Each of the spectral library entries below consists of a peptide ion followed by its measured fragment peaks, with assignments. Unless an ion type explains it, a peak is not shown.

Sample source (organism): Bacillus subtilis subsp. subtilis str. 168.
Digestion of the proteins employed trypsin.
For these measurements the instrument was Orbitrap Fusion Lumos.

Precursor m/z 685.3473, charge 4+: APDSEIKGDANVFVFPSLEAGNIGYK
mz: 120.081, int: 68 (imm. F)
mz: 129.102, int: 12 (y1-H2O)
mz: 136.075, int: 7 (imm. Y)
mz: 147.113, int: 9 (y1)
mz: 167.081, int: 10 (internal-PS-H2O)
mz: 185.092, int: 14 (internal-PS)
mz: 201.123, int: 6 (internal-SL)
mz: 219.149, int: 7 (internal-VF-CO)
mz: 243.134, int: 12 (internal-EI)
mz: 247.144, int: 6 (internal-VF)
mz: 285.155, int: 10 (internal-ANV)
mz: 310.176, int: 11 (y2)
mz: 314.150, int: 16 (internal-FPS-H2O)
mz: 332.160, int: 11 (internal-FPS)
mz: 367.197, int: 23 (y3)
mz: 426.216, int: 9 (y8^2)
mz: 427.218, int: 19 (internal-PSLE)
mz: 480.281, int: 6 (y4)
mz: 482.758, int: 17 (y9^2)
mz: 500.198, int: 7 (b5)
mz: 541.243, int: 6 (b11-NH3^2)
mz: 549.757, int: 10 (b11^2)
mz: 565.795, int: 9 (y11-H2O^2)
mz: 574.801, int: 85 (y11^2)
mz: 590.778, int: 10 (b12-NH3^2)
mz: 594.324, int: 9 (y5)
mz: 599.291, int: 45 (b12^2)
mz: 613.282, int: 16 (b6)
mz: 648.335, int: 16 (y12^2)
mz: 651.346, int: 95 (y6)
mz: 664.313, int: 13 (b13-NH3^2)
mz: 672.825, int: 66 (b13^2)
mz: 680.844, int: 31 (precursor-H2O^4)
mz: 681.095, int: 80 (precursor-NH3^4)
mz: 681.346, int: 37 (precursor-NH3^4 M+1)
mz: 713.847, int: 10 (b14-NH3^2)
mz: 714.348, int: 10 (b14-NH3^2 M+1)
mz: 722.357, int: 61 (b14^2)
mz: 722.383, int: 77 (y7)
mz: 787.381, int: 9 (b15-NH3^2)
mz: 795.893, int: 54 (b15^2)
mz: 833.415, int: 9 (y8-H2O)
mz: 851.425, int: 100 (y8)
mz: 878.930, int: 43 (b17-H2O^2)
mz: 887.935, int: 29 (b17^2)
mz: 935.471, int: 9 (b18-H2O^2)
mz: 935.973, int: 11 (b18-H2O^2 M+1)
mz: 944.476, int: 12 (b18^2)
mz: 964.509, int: 23 (y9)
mz: 1051.541, int: 22 (y10)
mz: 1098.507, int: 9 (b11)
mz: 1130.582, int: 9 (y11-H2O)
mz: 1148.594, int: 38 (y11)
mz: 1197.573, int: 18 (b12)
mz: 1344.642, int: 11 (b13)
mz: 1443.711, int: 17 (b14)
Est. probability: 99%

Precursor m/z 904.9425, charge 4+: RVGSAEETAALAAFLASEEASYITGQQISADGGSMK
mz: 187.071, int: 11 (internal-AD)
mz: 201.123, int: 14 (internal-IS)
mz: 277.155, int: 16 (internal-YI)
mz: 442.216, int: 12 (b9-H2O^2)
mz: 479.229, int: 23 (y5)
mz: 486.741, int: 37 (b10^2)
mz: 543.284, int: 74 (b11^2)
mz: 578.802, int: 100 (b12^2)
mz: 594.256, int: 20 (y6)
mz: 614.320, int: 84 (b13^2)
mz: 640.301, int: 20 (y13^2)
mz: 665.292, int: 21 (y7)
mz: 687.854, int: 75 (b14^2)
mz: 744.396, int: 65 (b15^2)
mz: 752.324, int: 90 (y8)
mz: 779.914, int: 32 (b16^2)
mz: 780.416, int: 44 (b16^2 M+1)
mz: 812.392, int: 11 (b8-H2O)
mz: 821.889, int: 12 (y16^2)
mz: 857.410, int: 12 (y17^2)
mz: 865.408, int: 45 (y9)
mz: 921.929, int: 26 (y18^2)
mz: 952.476, int: 14 (b19^2)
mz: 972.474, int: 60 (b10)
mz: 993.467, int: 23 (y10)
mz: 1029.967, int: 33 (y20^2)
mz: 1065.483, int: 16 (y21^2)
mz: 1085.560, int: 19 (b11)
mz: 1104.531, int: 14 (b22-NH3^2)
mz: 1156.597, int: 15 (b12)
mz: 1157.596, int: 20 (b12 M+1)
mz: 1161.069, int: 11 (b23-NH3^2)
mz: 1178.549, int: 71 (y12)
mz: 1195.565, int: 12 (y23^2)
mz: 1196.063, int: 24 (y23^2 M+1)
mz: 1227.631, int: 28 (b13)
mz: 1266.591, int: 22 (y25^2)
mz: 1279.594, int: 69 (y13)
mz: 1374.694, int: 12 (b14)
mz: 1375.700, int: 16 (b14 M+1)
mz: 1392.673, int: 19 (y14)
Est. probability: 99%

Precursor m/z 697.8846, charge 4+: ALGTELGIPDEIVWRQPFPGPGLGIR
mz: 120.081, int: 8 (imm. F)
mz: 157.133, int: 13 (a2)
mz: 185.128, int: 8 (b2)
mz: 213.087, int: 9 (internal-PD)
mz: 215.139, int: 8 (internal-EL-CO)
mz: 242.150, int: 6 (b3)
mz: 243.134, int: 7 (internal-EL)
mz: 306.695, int: 12 (y6^2)
mz: 342.129, int: 10 (internal-PDE)
mz: 383.732, int: 39 (y8^2)
mz: 454.230, int: 13 (b5-H2O)
mz: 455.215, int: 5 (internal-IPDE)
mz: 471.245, int: 4 (internal-WRQ)
mz: 567.314, int: 7 (b6-H2O)
mz: 585.324, int: 7 (b6)
mz: 612.382, int: 13 (y6)
mz: 624.335, int: 7 (b7-H2O)
mz: 642.346, int: 14 (b7)
mz: 647.874, int: 7 (y12^2)
mz: 669.404, int: 11 (y7)
mz: 678.702, int: 17 (y18^3)
mz: 679.037, int: 25 (y18^3 M+1)
mz: 727.434, int: 5 (a8)
mz: 737.420, int: 15 (b8-H2O)
mz: 740.912, int: 44 (y13^2)
mz: 755.430, int: 23 (b8)
mz: 766.457, int: 100 (y8)
mz: 790.446, int: 49 (y14^2)
mz: 846.988, int: 14 (y15^2)
mz: 889.976, int: 12 (b16^2)
mz: 890.477, int: 15 (b16^2 M+1)
mz: 911.510, int: 5 (y16^2)
mz: 1012.036, int: 7 (b18^2)
mz: 1017.550, int: 27 (y18^2)
mz: 1078.543, int: 5 (b11-H2O)
mz: 1096.552, int: 24 (b11)
mz: 1209.635, int: 10 (b12)
Est. probability: 99%